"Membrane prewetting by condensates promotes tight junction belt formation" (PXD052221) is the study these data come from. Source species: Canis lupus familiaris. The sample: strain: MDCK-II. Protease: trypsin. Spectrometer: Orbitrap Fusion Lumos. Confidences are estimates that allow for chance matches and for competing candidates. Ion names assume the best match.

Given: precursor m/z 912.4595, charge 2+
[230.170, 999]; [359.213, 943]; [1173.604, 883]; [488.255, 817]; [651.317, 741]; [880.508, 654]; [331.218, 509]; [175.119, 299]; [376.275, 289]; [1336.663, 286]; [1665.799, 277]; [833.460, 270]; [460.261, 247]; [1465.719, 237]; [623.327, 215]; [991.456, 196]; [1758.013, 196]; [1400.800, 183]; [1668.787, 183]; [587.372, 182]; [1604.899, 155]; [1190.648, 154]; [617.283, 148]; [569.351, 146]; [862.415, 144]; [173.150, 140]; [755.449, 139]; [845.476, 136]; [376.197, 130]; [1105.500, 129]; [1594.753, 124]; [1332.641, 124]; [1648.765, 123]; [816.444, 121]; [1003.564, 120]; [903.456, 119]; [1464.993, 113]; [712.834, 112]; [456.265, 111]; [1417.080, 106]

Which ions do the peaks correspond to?
175.119	y1
833.460	y7
1173.604	y10
1336.663	y11
1465.719	y12
359.213	b1
488.255	b2
651.317	b3
862.415	b5
991.456	b6
1105.500	b7
376.197	y3-NH3
816.444	y7-NH3
331.218	a1
460.261	a2
623.327	a3
903.456	precursor-H2O^2
230.170	cleaved tag

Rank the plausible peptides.
1. [+229.1629]-EEYPNENQVVFAR (0.99)

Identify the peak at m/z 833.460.
It is y7 at m/z 833.460: the last 7 residues (NQVVFAR), charge 1+.

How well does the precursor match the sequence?
Theoretical m/z 912.4599; mass error -0.4 ppm.

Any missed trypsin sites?
No.